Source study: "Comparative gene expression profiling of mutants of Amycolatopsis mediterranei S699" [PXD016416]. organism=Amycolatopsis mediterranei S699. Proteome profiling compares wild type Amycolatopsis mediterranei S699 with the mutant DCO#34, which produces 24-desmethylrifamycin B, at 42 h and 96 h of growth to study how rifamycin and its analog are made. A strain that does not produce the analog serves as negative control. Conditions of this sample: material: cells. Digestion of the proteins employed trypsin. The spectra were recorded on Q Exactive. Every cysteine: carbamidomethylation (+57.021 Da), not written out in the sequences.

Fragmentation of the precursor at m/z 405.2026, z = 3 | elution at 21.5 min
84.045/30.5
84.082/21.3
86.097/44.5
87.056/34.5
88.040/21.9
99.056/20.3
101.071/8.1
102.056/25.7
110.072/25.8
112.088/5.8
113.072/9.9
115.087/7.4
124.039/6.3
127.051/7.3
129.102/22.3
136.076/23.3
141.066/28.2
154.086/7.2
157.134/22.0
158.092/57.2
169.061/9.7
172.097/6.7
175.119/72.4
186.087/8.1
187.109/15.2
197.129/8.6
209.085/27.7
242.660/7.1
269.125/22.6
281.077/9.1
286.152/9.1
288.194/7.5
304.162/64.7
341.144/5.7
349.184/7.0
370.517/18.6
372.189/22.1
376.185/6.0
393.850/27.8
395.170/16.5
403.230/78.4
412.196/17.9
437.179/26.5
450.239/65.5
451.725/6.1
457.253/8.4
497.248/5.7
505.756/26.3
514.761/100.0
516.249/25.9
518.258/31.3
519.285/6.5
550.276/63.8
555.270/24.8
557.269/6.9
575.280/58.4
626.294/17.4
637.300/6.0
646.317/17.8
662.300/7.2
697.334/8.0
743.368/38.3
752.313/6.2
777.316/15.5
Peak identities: y1 at 175.119, y2 at 304.162, y3 at 403.230, y4 at 518.258, y5 at 575.280, y6 at 646.317, y7 at 743.368, y7²⁺ at 372.189, y8²⁺ at 450.239, y9²⁺ at 514.761, y10²⁺ at 550.276, b2 at 186.087, y2-H2O at 286.152, y5-H2O at 557.269, y9-H2O²⁺ at 505.756, b2-NH3 at 169.061, a1 at 87.056, a2 at 158.092, PAGD internal at 341.144, immonium E-H2O at 84.045, immonium D at 88.040, immonium E at 102.056, immonium R-NH3 at 112.088
Proposed sequence: NAERPAGDVER
ID confidence: 0.99
Other possibilities: none
Chemical formula: C48H80N18O19 | Error: +1.0 ppm | Matched intensity: 58% | Bonds covered: 10 of 10 | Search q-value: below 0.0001 | Protein: Uncharacterized protein (RAM_01785, A0A9R0U5T1) | Protein positions: 139-149 | Taxon: Amycolatopsis mediterranei | Measured neutral mass: 1212.586 Da | Residues the ladder does not order: none